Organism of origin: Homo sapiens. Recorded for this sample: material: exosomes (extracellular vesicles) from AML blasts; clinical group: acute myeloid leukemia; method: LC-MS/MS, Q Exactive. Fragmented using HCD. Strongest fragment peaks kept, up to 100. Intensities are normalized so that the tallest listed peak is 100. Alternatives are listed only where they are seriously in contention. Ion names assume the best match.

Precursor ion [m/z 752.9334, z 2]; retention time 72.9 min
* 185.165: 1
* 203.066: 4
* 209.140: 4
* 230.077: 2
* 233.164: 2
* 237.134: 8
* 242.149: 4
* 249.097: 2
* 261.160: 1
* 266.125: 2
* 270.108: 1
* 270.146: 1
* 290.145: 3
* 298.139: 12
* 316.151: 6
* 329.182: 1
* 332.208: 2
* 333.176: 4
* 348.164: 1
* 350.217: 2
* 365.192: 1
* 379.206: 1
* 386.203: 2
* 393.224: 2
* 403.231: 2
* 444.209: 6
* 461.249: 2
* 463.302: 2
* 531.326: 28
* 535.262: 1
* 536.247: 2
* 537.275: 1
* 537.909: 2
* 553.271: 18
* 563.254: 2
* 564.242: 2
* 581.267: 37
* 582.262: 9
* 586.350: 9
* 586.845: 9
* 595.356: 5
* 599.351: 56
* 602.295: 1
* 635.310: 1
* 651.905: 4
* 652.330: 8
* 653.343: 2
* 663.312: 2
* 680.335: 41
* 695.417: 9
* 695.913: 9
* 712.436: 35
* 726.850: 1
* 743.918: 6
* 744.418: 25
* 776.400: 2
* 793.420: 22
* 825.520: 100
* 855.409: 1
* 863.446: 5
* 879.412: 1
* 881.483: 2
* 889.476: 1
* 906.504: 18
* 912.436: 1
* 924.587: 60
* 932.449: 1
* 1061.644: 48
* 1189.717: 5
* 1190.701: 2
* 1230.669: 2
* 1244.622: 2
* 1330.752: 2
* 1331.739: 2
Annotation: 203.066 b2, 209.140 int. HV-CO, 237.134 int. HV, 242.149 int. LQ, 266.125 int. QH, 290.145 y2, 298.139 b3-H2O, 316.151 b3, 329.182 int. SLQ, 350.217 int. HVL, 365.192 int. QHV, 379.206 int. LQH, 386.203 y3-NH3, 403.231 y3, 444.209 b4, 463.302 int. HVLL, 531.326 y9^2+, 553.271 a5, 563.254 b5-H2O, 564.242 b5-NH3, 581.267 b5, 586.350 y10-H2O^2+, 586.845 y10-NH3^2+, 595.356 y10^2+, 599.351 y5, 651.905 y11^2+, 663.312 b6-NH3, 680.335 b6, 695.417 y12^2+, 695.913 y12^2+ M+1, 712.436 y6, 743.918 parent-H2O^2+, 744.418 parent-NH3^2+, 776.400 b7-NH3, 793.420 b7, 825.520 y7, 889.476 b8-NH3, 906.504 b8, 924.587 y8, 1061.644 y9
Ranking:
  DSLQHVLLPVLDR (confident)
Mods: none; Elemental formula: C67H113N19O20; Calculated mass: 1503.8409 Da; Share of listed intensity explained: 89%; Bond coverage: 10 of 12; Taxon: Homo sapiens; Measured neutral mass: 1503.852 Da; Order not shown by the fragments: P9-V10, D12-R13